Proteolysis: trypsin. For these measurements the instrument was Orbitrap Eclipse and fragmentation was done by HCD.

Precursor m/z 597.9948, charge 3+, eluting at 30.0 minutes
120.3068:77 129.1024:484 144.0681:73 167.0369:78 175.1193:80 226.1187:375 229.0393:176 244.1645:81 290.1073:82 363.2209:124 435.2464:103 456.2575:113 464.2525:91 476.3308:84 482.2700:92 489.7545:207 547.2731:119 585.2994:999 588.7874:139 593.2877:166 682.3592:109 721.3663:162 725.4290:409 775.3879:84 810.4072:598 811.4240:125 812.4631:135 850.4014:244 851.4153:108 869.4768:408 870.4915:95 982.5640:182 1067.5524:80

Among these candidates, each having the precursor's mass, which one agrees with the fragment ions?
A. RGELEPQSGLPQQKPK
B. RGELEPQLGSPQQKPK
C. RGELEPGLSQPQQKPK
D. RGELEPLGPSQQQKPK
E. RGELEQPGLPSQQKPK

The answer is B, RGELEPQLGSPQQKPK. Compare the matched b and y ions: 9 for A, 12 for B, 7 for C, 4 for D and 6 for E.

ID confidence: 0.99
Fragment annotation:
  244.1645 y2
  725.4290 y6
  363.2209 y6++
  812.4631 y7
  869.4768 y8
  435.2464 y8++
  982.5640 y9
  456.2575 b4
  585.2994 b5
  682.3592 b6
  810.4072 b7
  1067.5524 b10
  129.1024 y1-H2O
  226.1187 PQ internal
  482.2700 PQQK internal